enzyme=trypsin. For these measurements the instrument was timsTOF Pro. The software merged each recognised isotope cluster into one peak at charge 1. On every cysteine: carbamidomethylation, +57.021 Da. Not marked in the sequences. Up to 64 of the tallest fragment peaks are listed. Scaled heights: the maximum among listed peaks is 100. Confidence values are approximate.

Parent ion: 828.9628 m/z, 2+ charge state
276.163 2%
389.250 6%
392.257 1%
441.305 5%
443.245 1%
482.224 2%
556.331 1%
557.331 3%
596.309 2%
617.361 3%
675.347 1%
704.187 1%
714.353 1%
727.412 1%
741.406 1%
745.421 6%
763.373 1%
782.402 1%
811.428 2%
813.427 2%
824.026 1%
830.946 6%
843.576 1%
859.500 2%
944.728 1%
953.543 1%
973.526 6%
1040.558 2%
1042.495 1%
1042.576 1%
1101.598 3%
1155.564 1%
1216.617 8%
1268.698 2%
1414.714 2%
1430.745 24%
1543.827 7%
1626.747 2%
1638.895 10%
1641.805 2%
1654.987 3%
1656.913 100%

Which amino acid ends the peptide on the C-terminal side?
R, that is, arginine.

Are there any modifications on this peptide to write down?
Yes (hydroxyisobutyrylation on K3).

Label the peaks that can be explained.
precursor at 1656.913; y(11) at 1430.745; y(10) at 1216.617; y(12) at 1543.827; y(3) at 389.250; y(8) at 973.526; y(6) at 745.421; b(3) at 441.305; y(5) at 617.361; y(9) at 1101.598; y(2) at 276.163; b(8) at 1040.558; b(6)-NH3 at 782.402; b(4) at 556.331; y(6)-H2O at 727.412

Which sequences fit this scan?
ILK(+86.04)DQDLQDILTR 90%

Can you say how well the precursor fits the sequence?
The expected m/z is 828.9620, making the error +1.0 ppm.